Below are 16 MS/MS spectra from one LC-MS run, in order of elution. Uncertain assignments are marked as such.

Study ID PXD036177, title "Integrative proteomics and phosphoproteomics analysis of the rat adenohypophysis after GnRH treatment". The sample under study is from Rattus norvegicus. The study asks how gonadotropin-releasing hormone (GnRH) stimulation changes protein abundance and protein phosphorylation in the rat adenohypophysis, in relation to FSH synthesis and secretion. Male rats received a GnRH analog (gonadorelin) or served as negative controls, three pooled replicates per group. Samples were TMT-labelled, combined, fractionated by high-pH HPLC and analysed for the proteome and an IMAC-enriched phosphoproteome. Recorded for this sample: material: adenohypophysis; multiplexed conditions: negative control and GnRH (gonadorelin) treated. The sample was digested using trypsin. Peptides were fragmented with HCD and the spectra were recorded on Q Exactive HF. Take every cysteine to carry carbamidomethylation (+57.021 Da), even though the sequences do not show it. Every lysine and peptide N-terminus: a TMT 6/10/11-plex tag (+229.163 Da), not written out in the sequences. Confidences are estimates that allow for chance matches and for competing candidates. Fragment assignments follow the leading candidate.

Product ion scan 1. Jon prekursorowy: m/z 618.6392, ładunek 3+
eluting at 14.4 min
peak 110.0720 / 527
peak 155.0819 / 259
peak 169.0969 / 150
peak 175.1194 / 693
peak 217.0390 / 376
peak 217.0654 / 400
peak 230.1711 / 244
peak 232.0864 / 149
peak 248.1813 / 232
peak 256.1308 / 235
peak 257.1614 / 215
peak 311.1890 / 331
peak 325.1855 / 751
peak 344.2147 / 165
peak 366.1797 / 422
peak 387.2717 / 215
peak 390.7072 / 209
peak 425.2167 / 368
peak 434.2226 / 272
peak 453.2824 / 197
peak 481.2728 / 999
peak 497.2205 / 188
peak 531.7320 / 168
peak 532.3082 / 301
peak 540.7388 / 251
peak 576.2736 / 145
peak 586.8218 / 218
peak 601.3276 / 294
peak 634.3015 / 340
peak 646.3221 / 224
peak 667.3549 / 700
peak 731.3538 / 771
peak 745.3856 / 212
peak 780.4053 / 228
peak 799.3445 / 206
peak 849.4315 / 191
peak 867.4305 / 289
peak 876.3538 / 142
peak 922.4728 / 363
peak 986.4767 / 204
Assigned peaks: 481.2728 (b_2+) | 731.3538 (y_7+) | 325.1855 (b_4++) | 667.3549 (y_7-CH4SO+) | 175.1194 (y_1+) | 110.0720 (immonium H) | 366.1797 (y_7++) | 425.2167 (b_6-H2O++) | 922.4728 (y_10-CH4SO+) | 634.3015 (y_6+) | 867.4305 (b_6+) | 434.2226 (b_6++) | 155.0819 (int PG) | 230.1711 (whole tag) | 256.1308 (int PGT) | 780.4053 (b_5+) | 390.7072 (b_5++) | 986.4767 (y_10+) | 453.2824 (a_2+) | 849.4315 (b_6-H2O+) | 344.2147 (b_1+) | 169.0969 (int PA)
Match: NHPAMSPGTPGPTM[+15.9949]GR selected as M+1 (uncertain, 60%) or NHPAMSPGTP[+15.9949]GPTMGR selected as M+1 (outside chance, 25%) or NHPAMSPGTPGP[+15.9949]TMGR selected as M+1 (outside chance, 15%)
The site of the modification is ambiguous.
From protein: AT-rich interaction domain 1B (Arid1b, A0ABK0M6J6); Measured neutral mass: 1852.896 Da (M+1 peak)

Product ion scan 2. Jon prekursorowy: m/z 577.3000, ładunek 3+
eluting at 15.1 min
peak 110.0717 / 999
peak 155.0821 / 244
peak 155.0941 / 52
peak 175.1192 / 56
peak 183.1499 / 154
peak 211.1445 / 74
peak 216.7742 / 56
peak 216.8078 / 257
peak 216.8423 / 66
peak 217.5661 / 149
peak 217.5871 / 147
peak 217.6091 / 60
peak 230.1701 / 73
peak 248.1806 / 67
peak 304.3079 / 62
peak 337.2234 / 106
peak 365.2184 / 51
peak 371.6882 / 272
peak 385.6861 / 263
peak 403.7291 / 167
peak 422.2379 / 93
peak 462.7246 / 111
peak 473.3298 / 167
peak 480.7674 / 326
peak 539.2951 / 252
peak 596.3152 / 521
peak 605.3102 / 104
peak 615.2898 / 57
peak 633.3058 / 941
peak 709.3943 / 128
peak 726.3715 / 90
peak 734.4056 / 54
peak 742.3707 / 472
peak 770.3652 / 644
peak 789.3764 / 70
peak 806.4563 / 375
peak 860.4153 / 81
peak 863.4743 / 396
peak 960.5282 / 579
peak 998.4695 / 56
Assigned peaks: 110.0717 (immonium H) | 633.3058 (b_5+) | 770.3652 (b_6+) | 960.5282 (y_10+) | 596.3152 (y_6+) | 742.3707 (a_6+) | 863.4743 (y_9+) | 806.4563 (y_8+) | 480.7674 (y_10++) | 385.6861 (b_6++) | 539.2951 (y_5+) | 155.0821 (int PG) | 403.7291 (y_8++) | 183.1499 (int PI-CO) | 709.3943 (y_7+) | 462.7246 (b_8++) | 605.3102 (a_5+) | 422.2379 (int PGPIG) | 211.1445 (int PI) | 230.1701 (whole tag) | 615.2898 (b_5-H2O+) | 175.1192 (y_1+) | 365.2184 (int PGPI)
Match: DGSSGHPGPIGPP[+15.9949]GPR (favoured, 65%)
Measured neutral mass: 1728.878 Da

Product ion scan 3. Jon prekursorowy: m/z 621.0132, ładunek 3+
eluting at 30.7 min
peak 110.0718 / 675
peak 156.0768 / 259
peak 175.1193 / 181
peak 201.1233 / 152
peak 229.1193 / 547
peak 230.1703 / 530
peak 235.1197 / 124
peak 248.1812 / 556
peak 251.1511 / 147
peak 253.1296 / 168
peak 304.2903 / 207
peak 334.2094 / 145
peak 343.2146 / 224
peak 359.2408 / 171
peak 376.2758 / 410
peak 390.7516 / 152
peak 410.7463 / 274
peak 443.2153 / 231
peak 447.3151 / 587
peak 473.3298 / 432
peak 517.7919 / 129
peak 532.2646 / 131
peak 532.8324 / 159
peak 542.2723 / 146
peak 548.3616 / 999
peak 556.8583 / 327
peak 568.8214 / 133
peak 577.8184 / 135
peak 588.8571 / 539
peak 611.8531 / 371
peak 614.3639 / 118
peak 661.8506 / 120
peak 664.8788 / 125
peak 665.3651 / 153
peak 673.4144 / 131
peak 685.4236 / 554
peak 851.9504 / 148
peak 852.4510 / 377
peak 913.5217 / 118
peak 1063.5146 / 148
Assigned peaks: 548.3616 (y_3+) | 110.0718 (immonium H) | 447.3151 (y_2+) | 685.4236 (y_4+) | 230.1703 (whole tag) | 376.2758 (y_1+) | 343.2146 (y_4++) | 390.7516 (y_5-H2O++) | 1063.5146 (b_8+) | 334.2094 (y_4-H2O++) | 517.7919 (y_7++)
Match: GNPTVEVDLHTAK with a sodium ion in place of a proton (+21.982 Da); the site is not settled (probable, 90%)
Measured neutral mass: 1860.018 Da

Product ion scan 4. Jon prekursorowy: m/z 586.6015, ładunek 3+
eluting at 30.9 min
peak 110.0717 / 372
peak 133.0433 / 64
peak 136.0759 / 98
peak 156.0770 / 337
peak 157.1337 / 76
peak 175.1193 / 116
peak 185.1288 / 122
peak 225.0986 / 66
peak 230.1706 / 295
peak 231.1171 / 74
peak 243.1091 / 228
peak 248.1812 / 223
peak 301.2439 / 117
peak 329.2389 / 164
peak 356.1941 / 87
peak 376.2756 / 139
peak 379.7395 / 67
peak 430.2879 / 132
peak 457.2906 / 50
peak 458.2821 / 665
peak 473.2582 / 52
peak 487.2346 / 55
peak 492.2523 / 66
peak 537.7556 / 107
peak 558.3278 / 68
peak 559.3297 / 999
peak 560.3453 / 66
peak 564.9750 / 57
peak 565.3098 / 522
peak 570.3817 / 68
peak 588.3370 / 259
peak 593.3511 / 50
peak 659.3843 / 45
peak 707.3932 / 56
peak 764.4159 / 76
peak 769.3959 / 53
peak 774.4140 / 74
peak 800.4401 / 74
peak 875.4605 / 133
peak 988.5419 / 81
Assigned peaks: 110.0717 (immonium H) | 156.0770 (y_1+) | 230.1706 (whole tag) | 430.2879 (b_2+) | 136.0759 (immonium Y) | 764.4159 (b_6+) | 133.0433 (immonium C(cam)) | 707.3932 (b_5+) | 487.2346 (y_4+) | 593.3511 (b_3+)
Match: TVYGGGCSEMLM[+15.9949]AH (favoured, 70%)
Measured neutral mass: 1756.783 Da

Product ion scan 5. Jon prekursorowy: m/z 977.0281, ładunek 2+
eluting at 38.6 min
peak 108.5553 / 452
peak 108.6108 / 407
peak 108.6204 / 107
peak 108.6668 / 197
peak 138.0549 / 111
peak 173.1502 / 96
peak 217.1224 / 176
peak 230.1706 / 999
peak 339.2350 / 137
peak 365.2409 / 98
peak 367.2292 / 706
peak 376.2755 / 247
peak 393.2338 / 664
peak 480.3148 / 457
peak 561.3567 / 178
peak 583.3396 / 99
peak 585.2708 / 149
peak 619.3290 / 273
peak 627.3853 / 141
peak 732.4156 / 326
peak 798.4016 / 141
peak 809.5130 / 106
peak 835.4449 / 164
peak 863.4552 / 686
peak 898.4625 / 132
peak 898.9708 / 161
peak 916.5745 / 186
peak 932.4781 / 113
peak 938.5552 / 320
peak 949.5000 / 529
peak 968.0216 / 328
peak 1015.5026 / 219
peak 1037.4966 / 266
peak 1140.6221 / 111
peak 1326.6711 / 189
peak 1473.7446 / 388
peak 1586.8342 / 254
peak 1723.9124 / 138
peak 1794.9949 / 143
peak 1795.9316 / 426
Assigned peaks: 230.1706 (whole tag) | 367.2292 (b_1+) | 480.3148 (b_2+) | 1473.7446 (y_11+) | 968.0216 (precursor-H2O++) | 938.5552 (y_6+) | 1586.8342 (y_12+) | 376.2755 (y_1+) | 1015.5026 (b_7+) | 1326.6711 (y_10+) | 561.3567 (y_3+) | 627.3853 (b_3+) | 339.2350 (a_1+) | 1140.6221 (y_8+)
Match: HIFGESDELIGQK with a sodium ion in place of a proton (+21.982 Da); the site is not settled (probable, 90%)
Measured neutral mass: 1952.042 Da

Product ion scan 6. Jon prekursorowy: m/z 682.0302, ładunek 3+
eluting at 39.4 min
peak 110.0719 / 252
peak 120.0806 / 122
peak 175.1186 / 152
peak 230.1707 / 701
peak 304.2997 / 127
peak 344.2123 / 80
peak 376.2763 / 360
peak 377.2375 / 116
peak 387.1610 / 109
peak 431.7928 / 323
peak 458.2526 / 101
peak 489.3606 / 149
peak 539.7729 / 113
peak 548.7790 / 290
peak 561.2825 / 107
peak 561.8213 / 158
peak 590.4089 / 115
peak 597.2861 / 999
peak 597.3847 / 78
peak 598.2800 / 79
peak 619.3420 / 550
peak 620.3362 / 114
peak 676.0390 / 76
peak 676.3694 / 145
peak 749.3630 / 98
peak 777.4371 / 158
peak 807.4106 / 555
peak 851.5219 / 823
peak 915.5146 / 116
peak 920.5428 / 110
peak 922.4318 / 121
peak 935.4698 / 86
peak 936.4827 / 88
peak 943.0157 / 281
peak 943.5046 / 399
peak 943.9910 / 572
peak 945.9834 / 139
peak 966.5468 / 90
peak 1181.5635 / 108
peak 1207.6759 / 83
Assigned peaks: 597.2861 (b_8++) | 851.5219 (y_5+) | 230.1707 (whole tag) | 807.4106 (b_5+) | 619.3420 (y_8++) | 376.2763 (y_1+) | 489.3606 (y_2+) | 120.0806 (immonium F) | 922.4318 (b_6+) | 377.2375 (b_1+) | 590.4089 (y_3+) | 539.7729 (b_7++) | 387.1610 (int DDR) | 966.5468 (y_6+)
Match: FVSEDDRN[+0.9840]NFTLK (secure, 98%)
Formula: C85[13C]8H144N20[15N]2O29; Error: +0.4 ppm; Intensity explained: 53%; From protein: Heat shock 70 kDa protein 4 (Hspa4, O88600); Measured neutral mass: 2043.069 Da; Order not shown by the fragments: V2-D5, N9-F10

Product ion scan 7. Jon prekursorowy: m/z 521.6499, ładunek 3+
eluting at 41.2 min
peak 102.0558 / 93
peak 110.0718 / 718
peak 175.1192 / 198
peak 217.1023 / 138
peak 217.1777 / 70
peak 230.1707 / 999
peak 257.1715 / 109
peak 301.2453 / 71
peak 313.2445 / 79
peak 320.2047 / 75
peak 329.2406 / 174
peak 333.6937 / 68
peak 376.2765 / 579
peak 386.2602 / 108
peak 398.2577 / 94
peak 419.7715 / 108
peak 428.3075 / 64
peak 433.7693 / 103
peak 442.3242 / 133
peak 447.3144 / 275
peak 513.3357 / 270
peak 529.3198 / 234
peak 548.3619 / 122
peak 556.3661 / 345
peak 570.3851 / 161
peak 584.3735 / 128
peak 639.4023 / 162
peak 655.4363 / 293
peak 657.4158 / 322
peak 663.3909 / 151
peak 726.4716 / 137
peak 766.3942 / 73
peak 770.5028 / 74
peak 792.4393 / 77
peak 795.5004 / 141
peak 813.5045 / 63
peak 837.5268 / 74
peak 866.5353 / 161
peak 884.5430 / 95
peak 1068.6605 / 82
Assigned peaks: 230.1707 (whole tag) | 376.2765 (y_1+) | 657.4158 (b_4+) | 447.3144 (y_2+) | 329.2406 (b_1+) | 639.4023 (b_4-H2O+) | 570.3851 (b_3+) | 663.3909 (y_4+) | 442.3242 (b_2+) | 548.3619 (y_3+) | 102.0558 (immonium E) | 792.4393 (y_5+) | 770.5028 (b_5+) | 301.2453 (a_1+)
Match: VIQSLEDTAK selected as M+1 (secure, 99%)
Formula: C63[13C]8H122N14[15N]2O22; Intensity explained: 46%; Measured neutral mass: 1561.928 Da (M+1 peak); Order not shown by the fragments: none

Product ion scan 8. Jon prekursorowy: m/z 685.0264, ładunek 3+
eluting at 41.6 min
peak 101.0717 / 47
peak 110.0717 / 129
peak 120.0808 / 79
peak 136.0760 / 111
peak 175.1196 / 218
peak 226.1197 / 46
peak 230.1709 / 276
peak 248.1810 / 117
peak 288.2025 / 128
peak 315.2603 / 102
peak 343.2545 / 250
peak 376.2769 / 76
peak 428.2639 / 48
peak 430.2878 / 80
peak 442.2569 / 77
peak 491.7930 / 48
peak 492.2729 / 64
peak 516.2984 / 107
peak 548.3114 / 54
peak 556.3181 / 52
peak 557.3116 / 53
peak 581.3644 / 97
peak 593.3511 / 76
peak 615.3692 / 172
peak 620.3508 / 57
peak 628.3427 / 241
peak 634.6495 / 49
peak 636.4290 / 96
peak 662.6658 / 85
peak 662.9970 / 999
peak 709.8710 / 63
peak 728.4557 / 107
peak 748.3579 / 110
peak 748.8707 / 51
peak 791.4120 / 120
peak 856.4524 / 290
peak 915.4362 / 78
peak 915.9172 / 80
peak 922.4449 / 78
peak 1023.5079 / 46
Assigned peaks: 230.1709 (whole tag) | 628.3427 (y_6+) | 175.1196 (y_1+) | 615.3692 (b_4+) | 791.4120 (y_7+) | 136.0760 (immonium Y) | 516.2984 (b_3+) | 728.4557 (b_5+) | 922.4449 (y_8+) | 1023.5079 (y_9+)
Match: ANTVLSGGTTMYPGIADR (probable, 90%)
Formula: C85[13C]4H146N23[15N]O29S; Error: +3.0 ppm; Intensity explained: 29%; Measured neutral mass: 2052.057 Da; Order not shown by the fragments: A1-T3, S6-T9, P13-D17

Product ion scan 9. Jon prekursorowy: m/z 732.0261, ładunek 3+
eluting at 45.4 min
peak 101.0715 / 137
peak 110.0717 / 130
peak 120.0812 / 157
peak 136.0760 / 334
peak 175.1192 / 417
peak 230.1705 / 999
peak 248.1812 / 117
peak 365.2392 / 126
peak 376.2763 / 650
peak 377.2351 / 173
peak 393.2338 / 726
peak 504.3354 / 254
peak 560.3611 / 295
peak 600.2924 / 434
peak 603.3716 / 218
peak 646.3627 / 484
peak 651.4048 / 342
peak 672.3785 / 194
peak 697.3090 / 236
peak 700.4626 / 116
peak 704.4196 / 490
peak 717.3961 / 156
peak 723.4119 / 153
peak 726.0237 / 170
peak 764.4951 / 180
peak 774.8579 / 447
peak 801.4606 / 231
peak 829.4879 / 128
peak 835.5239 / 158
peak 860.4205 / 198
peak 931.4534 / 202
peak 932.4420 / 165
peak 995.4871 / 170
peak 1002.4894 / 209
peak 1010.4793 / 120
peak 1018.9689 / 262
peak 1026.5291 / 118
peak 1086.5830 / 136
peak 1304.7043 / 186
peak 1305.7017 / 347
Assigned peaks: 230.1705 (whole tag) | 646.3627 (b_4+) | 774.8579 (y_13++) | 600.2924 (y_10++) | 175.1192 (y_1+) | 136.0760 (immonium Y) | 801.4606 (y_7+) | 726.0237 (precursor-H2O+++) | 995.4871 (b_7+) | 932.4420 (y_16++) | 120.0812 (immonium F) | 717.3961 (b_5+) | 101.0715 (immonium Q)
Match: TSIDAYDNFDNISLAQR with a sodium ion in place of a proton (+21.982 Da); the site is not settled (uncertain, 40%)
Measured neutral mass: 2193.056 Da

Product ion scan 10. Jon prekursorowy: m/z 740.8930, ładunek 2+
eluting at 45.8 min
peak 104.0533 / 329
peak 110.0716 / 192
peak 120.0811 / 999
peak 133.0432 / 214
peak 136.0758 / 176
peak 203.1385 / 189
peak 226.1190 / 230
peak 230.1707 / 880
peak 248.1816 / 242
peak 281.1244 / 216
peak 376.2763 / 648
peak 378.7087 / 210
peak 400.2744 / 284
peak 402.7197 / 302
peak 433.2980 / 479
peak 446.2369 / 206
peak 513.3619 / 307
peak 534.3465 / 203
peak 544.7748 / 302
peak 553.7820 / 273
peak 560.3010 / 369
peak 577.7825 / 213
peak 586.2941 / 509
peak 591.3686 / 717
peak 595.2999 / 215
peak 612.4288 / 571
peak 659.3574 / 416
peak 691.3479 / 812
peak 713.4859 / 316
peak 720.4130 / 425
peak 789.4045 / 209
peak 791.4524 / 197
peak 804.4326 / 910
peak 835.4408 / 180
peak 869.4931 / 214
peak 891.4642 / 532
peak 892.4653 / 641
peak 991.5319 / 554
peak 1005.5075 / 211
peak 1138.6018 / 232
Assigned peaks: 804.4326 (b_5+) | 230.1707 (whole tag) | 691.3479 (b_4+) | 891.4642 (b_6+) | 104.0533 (immonium M) | 400.2744 (b_2+) | 133.0432 (immonium C(cam)) | 1005.5075 (b_7+) | 203.1385 (y_2+)
Match: AVCMLSNTTAIA (secure, 99%)
Formula: C59[13C]4H110N15[15N]O20S2; Error: +5.8 ppm; Intensity explained: 28%; Measured neutral mass: 1479.771 Da; Order not shown by the fragments: A1-V2, C3-M4, T8-A10, I11-A12

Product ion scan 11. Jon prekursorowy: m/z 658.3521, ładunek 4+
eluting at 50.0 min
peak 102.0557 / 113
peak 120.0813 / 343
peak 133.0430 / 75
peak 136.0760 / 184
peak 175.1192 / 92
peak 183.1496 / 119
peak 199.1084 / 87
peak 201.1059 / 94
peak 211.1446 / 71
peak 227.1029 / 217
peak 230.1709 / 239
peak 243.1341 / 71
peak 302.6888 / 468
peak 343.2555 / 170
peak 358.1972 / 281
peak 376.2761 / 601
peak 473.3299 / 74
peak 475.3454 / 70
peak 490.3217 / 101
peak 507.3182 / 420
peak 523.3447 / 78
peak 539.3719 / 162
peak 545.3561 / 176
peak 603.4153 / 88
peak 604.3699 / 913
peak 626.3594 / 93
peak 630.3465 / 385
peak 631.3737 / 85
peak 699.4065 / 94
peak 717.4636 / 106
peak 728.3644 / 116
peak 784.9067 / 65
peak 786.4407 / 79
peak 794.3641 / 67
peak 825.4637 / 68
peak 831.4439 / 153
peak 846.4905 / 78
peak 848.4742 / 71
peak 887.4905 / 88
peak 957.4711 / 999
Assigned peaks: 957.4711 (y_14++) | 604.3699 (y_3+) | 376.2761 (y_1+) | 302.6888 (y_3++) | 507.3182 (y_2+) | 120.0813 (immonium F) | 230.1709 (whole tag) | 343.2555 (b_1+) | 183.1496 (int IP-CO) | 102.0557 (immonium E) | 490.3217 (b_2+) | 603.4153 (b_3+) | 846.4905 (b_5+) | 211.1446 (int IP)
Match: LFLNETQTQEITEDIPMK with a sodium ion in place of a proton (+21.982 Da); the site is not settled (uncertain, 40%)
Measured neutral mass: 2629.379 Da

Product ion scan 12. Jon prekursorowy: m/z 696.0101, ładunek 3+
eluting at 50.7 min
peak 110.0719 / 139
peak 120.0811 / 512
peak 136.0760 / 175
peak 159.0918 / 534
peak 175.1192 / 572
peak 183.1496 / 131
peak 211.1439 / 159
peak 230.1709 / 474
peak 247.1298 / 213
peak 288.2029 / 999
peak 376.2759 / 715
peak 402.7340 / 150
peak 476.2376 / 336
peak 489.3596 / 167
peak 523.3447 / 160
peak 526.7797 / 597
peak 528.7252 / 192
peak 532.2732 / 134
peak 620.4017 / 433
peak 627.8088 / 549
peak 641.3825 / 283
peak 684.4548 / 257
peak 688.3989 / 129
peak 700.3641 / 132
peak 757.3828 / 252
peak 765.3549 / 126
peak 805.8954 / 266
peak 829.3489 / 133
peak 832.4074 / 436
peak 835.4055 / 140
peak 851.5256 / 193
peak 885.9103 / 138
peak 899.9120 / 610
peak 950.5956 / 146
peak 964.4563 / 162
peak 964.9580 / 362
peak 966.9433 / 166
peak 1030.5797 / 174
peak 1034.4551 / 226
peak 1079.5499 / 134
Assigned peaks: none
Match: no reliable match
Measured neutral mass: 2085.008 Da

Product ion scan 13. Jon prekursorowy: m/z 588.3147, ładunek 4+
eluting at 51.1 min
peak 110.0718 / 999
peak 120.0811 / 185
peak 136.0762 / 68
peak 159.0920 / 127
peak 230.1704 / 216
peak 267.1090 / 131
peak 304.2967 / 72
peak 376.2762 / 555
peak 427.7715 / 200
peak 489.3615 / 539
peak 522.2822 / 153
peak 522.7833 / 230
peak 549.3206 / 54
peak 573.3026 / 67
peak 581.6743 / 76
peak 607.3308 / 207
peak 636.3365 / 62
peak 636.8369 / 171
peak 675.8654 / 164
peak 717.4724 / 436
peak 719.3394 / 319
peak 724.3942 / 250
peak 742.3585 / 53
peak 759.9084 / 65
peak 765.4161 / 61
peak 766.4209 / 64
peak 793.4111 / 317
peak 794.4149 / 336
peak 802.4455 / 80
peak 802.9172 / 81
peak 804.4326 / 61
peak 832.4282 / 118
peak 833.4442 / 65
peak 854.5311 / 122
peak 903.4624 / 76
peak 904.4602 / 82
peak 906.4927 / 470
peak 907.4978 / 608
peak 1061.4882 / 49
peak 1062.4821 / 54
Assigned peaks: 376.2762 (y_1+) | 719.3394 (b_5+) | 724.3942 (y_11++) | 230.1704 (whole tag) | 675.8654 (y_10++) | 159.0920 (immonium W) | 832.4282 (b_6+) | 904.4602 (b_7+ isotope) | 903.4624 (b_7+) | 759.9084 (y_12++) | 804.4326 (a_6+)
Match: ESDTGLAPPALWDLAADK with a sodium ion in place of a proton (+21.982 Da); the site is not settled (uncertain, 40%)
Measured neutral mass: 2349.230 Da

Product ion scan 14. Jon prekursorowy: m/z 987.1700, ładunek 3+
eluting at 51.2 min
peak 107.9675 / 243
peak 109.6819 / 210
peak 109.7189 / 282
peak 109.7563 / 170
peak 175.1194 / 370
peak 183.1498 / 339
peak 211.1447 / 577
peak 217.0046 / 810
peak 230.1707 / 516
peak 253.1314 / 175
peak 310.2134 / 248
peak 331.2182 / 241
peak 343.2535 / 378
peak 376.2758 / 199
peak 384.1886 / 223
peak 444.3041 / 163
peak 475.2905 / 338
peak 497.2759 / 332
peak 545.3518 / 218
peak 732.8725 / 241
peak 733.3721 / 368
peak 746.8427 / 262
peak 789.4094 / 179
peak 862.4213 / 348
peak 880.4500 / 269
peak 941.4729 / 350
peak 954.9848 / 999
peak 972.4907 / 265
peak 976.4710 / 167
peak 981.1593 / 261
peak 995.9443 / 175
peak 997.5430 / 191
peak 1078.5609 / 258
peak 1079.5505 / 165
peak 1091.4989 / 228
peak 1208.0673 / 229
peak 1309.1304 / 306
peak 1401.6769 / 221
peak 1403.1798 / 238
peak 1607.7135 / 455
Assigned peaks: none
Match: unknown
Measured neutral mass: 2958.488 Da

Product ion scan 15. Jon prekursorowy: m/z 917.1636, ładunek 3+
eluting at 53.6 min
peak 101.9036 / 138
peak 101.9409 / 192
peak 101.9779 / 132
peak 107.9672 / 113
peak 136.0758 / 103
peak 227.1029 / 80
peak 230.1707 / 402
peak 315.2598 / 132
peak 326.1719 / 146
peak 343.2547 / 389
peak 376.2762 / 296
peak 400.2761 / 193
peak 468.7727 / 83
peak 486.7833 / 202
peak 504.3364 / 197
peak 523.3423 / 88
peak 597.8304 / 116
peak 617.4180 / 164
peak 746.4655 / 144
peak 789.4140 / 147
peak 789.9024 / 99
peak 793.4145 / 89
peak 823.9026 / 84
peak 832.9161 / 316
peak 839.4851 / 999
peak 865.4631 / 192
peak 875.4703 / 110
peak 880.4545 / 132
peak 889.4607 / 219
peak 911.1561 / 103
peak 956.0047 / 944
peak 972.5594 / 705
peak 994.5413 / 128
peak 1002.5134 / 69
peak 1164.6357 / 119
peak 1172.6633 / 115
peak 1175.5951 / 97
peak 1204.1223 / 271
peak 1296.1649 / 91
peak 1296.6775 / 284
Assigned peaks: 839.4851 (b_7+) | 956.0047 (y_14++) | 972.5594 (y_6+) | 230.1707 (whole tag) | 343.2547 (b_1+) | 376.2762 (y_1+) | 1204.1223 (y_20++) | 486.7833 (y_6++) | 504.3364 (y_2+) | 400.2761 (b_2+) | 617.4180 (y_3+) | 326.1719 (int LDP) | 746.4655 (y_4+) | 315.2598 (a_1+) | 1164.6357 (b_10+) | 1172.6633 (y_8+) | 911.1561 (precursor-H2O+++) | 136.0758 (immonium Y) | 1175.5951 (y_19++) | 793.4145 (y_11++) | 227.1029 (int PE)
Match: LGPGGLDPVEVYESLPEELQK with a sodium ion in place of a proton (+21.982 Da) (unlocalised) (probable, 90%)
From protein: Hsp90 co-chaperone Cdc37 (Cdc37, Q63692); Measured neutral mass: 2748.469 Da

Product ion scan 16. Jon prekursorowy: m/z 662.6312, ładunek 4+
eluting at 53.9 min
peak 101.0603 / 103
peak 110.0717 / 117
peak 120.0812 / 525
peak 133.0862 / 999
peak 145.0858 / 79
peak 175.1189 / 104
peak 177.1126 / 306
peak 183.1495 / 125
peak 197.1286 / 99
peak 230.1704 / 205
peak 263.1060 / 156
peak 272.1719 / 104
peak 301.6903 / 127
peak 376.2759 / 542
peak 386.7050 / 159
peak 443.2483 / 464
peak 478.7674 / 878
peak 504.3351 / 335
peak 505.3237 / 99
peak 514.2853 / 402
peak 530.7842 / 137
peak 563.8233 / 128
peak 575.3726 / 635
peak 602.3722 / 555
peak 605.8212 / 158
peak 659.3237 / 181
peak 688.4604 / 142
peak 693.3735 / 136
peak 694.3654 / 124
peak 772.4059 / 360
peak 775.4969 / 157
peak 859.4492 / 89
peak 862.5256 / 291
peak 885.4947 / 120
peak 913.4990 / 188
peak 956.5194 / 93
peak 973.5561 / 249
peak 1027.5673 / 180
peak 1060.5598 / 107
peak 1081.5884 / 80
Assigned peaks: 602.3722 (y_3+) | 376.2759 (y_1+) | 120.0812 (immonium F) | 230.1704 (whole tag) | 913.4990 (b_7+) | 301.6903 (y_3++) | 1060.5598 (b_8+) | 505.3237 (y_2+)
Match: VALNDGNFIPVLGFGTTVPEK selected as M+1 (probable, 90%)
Formula: C117[13C]8H198N26[15N]2O34; Intensity explained: 23%; From protein: 3-alpha-hydroxysteroid dehydrogenase (Akr1c9, P23457); Measured neutral mass: 2646.496 Da (M+1 peak); Order not shown by the fragments: V1-N7, I9-V18